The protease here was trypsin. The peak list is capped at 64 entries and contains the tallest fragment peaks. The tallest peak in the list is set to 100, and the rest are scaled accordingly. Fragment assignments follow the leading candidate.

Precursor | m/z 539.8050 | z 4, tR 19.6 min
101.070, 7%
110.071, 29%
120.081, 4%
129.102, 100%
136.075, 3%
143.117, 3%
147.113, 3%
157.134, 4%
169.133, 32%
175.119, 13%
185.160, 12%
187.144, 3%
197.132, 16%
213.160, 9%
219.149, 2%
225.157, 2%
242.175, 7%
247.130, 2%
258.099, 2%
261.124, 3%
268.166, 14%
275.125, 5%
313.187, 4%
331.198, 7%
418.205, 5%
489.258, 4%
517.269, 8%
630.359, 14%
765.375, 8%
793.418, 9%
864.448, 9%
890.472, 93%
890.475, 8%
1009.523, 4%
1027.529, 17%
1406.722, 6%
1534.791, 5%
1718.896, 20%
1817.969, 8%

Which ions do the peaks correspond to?
175.119 y1 +R
418.205 y3 +QD
517.269 y4 +V
630.359 y5 +L
793.418 y6 +Y
890.472 y7 +P
1027.529 y8 +H
1406.722 y11 +IEH
1534.791 y12 +Q
1718.896 y14 +AL
1817.969 y15 +V
1009.523 y8-H2O
225.157 b2-NH3
213.160 internal LV
247.130 internal HH-CO
261.124 internal PY
268.166 internal PVA
275.125 internal HH
313.187 internal ALQ
101.070 Q immonium
110.071 H immonium
136.075 Y immonium

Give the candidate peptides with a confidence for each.
IKPVALQIEHHPYLVQDR - very high